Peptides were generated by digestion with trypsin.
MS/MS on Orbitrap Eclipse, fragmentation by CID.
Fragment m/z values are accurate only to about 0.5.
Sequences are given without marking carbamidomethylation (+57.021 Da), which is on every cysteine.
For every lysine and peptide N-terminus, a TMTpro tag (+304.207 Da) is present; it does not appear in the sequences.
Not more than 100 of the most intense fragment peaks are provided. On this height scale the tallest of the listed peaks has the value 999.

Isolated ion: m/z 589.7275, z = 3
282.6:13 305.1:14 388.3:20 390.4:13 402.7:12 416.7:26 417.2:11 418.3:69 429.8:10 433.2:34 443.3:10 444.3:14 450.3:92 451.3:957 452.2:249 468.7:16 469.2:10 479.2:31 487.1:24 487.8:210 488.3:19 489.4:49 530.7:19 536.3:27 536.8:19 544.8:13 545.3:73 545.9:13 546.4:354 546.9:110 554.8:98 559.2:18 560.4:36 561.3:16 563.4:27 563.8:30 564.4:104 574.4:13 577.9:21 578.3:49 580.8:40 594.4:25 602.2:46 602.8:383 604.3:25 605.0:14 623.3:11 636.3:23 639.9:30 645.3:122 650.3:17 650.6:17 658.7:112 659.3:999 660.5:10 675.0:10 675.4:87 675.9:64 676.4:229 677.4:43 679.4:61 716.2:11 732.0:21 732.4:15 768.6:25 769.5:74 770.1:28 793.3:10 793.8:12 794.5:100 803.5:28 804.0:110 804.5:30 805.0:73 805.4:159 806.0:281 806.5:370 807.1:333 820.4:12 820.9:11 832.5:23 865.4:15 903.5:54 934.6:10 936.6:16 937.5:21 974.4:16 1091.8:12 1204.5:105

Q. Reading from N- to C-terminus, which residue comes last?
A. Lysine, symbol K.

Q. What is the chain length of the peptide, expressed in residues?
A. Peptide length = 8 residues.

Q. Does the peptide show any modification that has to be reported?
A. Modifications to report: none.

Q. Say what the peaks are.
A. 451.3 y1 +K, 639.9 y6(2+), 675.4 y7(2+) +A, 418.3 b1 +L, 489.4 b2 +A, 545.3 b5(2+) +PKA, 659.3 b7(2+) +VQ, 433.2 y1-H2O, 452.2 y1 isotope

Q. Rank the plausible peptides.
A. LAPKAVQK (85%)